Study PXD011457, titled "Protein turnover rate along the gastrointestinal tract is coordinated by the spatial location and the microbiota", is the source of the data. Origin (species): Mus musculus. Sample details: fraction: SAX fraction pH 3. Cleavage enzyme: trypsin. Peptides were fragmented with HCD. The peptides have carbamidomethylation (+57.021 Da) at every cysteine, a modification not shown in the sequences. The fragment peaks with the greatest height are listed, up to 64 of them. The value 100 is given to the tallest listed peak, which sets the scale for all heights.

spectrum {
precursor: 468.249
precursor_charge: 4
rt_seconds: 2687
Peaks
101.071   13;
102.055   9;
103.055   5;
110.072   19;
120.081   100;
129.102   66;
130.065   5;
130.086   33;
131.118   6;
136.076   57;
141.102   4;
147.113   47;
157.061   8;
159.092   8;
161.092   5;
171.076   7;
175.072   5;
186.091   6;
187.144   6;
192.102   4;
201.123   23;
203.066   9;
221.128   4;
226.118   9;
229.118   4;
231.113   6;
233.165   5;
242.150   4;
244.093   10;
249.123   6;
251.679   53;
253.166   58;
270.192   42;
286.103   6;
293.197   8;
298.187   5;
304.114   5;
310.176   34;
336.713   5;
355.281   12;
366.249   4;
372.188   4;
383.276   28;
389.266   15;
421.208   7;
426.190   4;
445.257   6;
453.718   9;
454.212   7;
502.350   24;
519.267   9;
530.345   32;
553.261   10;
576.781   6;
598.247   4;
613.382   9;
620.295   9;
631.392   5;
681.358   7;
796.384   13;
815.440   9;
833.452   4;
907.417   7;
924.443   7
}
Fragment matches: 147.113 [y(1) +K]; 310.176 [y(2) +Y]; 553.261 [y(4) +NE]; 681.358 [y(5) +K]; 796.384 [y(6) +D]; 924.443 [y(7) +Q]; 519.267 [y(8)(2+) +L]; 576.781 [y(9)(2+) +D]; 620.295 [y(10)(2+) +S]; 270.192 [b(2) +IR]; 383.276 [b(3) +L]; 530.345 [b(4) +F]; 631.392 [b(5) +T]; 833.452 [b(7) +SD]; 129.102 [y(1)-H2O]; 130.086 [y(1)-NH3]; 421.208 [y(3)-H2O]; 907.417 [y(7)-NH3]; 453.718 [y(7)-H2O(2+)]; 454.212 [y(7)-NH3(2+)]; 253.166 [b(2)-NH3]; 366.249 [b(3)-NH3]; 613.382 [b(5)-H2O]; 815.440 [b(7)-H2O]; 355.281 [a(3)]; 502.350 [a(4)]; 175.072 [int(SD-CO)]; 201.123 [int(DL-CO)]; 203.066 [int(SD)]; 221.128 [int(FT-CO)]; 229.118 [int(DL)]; 231.113 [int(FT-H2O)]; 242.150 [int(LQ)]; 244.093 [int(QD)]; 249.123 [int(FT)]; 286.103 [int(TSD-H2O)]; 304.114 [int(TSD)]; 372.188 [int(QDK)]; 101.071 [imm Q]; 102.055 [imm E]; 120.081 [imm F]; 136.076 [imm Y]
Assignment: IRLFTSDLQDKNEYK (99%)
Elemental formula: C83H132N22O27
Monoisotopic mass: 1868.9632 Da
Bonds covered: 12 of 14
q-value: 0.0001
Source protein: Nucleoporin Nup37 (Nup37, Q9CWU9)
Precursor neutral mass: 1868.967 Da
Residues the ladder does not order: I1-R2, N12-E13